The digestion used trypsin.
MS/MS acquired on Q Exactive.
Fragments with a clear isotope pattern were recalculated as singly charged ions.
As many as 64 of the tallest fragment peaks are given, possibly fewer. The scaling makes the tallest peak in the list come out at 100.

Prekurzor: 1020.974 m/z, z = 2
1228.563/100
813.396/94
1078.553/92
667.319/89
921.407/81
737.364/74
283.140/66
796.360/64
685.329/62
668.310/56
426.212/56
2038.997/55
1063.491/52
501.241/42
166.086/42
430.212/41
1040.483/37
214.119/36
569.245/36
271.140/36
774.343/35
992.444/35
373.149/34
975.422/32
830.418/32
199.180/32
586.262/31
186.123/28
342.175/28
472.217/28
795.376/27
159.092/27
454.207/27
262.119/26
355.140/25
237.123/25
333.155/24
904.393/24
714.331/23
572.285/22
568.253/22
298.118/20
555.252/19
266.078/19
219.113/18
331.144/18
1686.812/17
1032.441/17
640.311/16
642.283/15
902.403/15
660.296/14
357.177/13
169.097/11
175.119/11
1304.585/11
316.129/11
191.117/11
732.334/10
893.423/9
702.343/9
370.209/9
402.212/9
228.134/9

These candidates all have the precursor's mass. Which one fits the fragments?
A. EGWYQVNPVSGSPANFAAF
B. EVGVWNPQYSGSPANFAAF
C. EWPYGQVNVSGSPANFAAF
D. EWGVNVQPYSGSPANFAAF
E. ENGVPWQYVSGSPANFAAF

D fits best.

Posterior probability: 0.99
Assigned peaks: y12+ at 1228.563, b7+ at 813.396, b6-H2O+ at 667.319, y7+ at 737.364, internal-PAN at 283.140, b7-NH3+ at 796.360, b6+ at 685.329, b6-NH3+ at 668.310, y1+ at 166.086, internal-VN at 214.119, internal-GVN at 271.140, b3+ at 373.149, b5+ at 586.262, internal-VN-CO at 186.123, internal-NVQ at 342.175, b4+ at 472.217, b7-H2O+ at 795.376, Imm-W at 159.092, b4-H2O+ at 454.207, internal-NF at 262.119, b3-H2O+ at 355.140, y2+ at 237.123, internal-ANF at 333.155, internal-PANFAA at 572.285, b5-H2O+ at 568.253, b2-H2O+ at 298.118, y2-H2O+ at 219.113, y6+ at 640.311, internal-PA at 169.097, b12+ at 1304.585, b2+ at 316.129, b8-NH3+ at 893.423, internal-GVNV at 370.209, internal-VQ at 228.134